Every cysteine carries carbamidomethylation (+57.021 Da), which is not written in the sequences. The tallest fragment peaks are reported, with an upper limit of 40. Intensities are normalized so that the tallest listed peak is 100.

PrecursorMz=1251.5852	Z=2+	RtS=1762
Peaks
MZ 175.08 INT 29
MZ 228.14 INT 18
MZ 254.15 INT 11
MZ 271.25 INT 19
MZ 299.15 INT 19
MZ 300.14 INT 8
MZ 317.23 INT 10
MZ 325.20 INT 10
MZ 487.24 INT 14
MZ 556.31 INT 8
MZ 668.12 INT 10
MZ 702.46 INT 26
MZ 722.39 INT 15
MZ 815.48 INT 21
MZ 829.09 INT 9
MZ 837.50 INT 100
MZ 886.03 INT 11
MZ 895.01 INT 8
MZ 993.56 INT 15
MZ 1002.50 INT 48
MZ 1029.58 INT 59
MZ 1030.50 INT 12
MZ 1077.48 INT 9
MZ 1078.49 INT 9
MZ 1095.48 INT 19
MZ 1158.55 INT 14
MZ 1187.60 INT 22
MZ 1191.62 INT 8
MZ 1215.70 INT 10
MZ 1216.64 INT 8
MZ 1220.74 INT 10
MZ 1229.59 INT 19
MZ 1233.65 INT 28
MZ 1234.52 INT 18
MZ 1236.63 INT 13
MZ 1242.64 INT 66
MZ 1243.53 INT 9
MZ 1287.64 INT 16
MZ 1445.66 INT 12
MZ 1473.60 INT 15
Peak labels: 175.08 (y1) | 317.23 (y3) | 487.24 (y5) | 702.46 (y7) | 1029.58 (y10) | 1158.55 (y11) | 1287.64 (y12) | 722.39 (y13++) | 837.50 (y15++) | 895.01 (y16++) | 1002.50 (y19++) | 228.14 (b3) | 299.15 (b4) | 556.31 (b7) | 1473.60 (b15) | 886.03 (y16-H2O++) | 993.56 (y19-H2O++) | 271.25 (a4) | 1445.66 (a15) | 1187.60 (y23++ or a13) | 1242.64 (parent-H2O++) | 1030.50 (y10 isotope)
Candidate peptides: {"GAVAAEGASDTEREEPTESQGLAAR": "99%"}
Error: -2.9 ppm
Bonds covered: 14 of 24
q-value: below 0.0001
From protein: PHD and RING finger domain-containing protein 1 (PHRF1, Q9P1Y6)
Protein positions: 907-931
Observed mass: 2501.156 Da
Residues the ladder does not order: G1-V3, A5-E6, A8-S9, T11-E12, P16-E18, S19-Q20, G21-L22

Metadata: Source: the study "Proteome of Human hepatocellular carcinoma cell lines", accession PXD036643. Material from Homo sapiens was analysed. Experimental condition: run type: fraction series; strain: HCCLM3; material: cultured cells; health: hepatocellular carcinoma; medium: DMEM with 10% fetal bovine serum; extract: whole-cell lysate tryptic peptides, high-pH reversed-phase fractionated; fraction: 1. Enzymatic digestion was performed using trypsin. MS instrument: Q Exactive HF | fragmentation: HCD. Fragment m/z values are accurate only to about 0.5.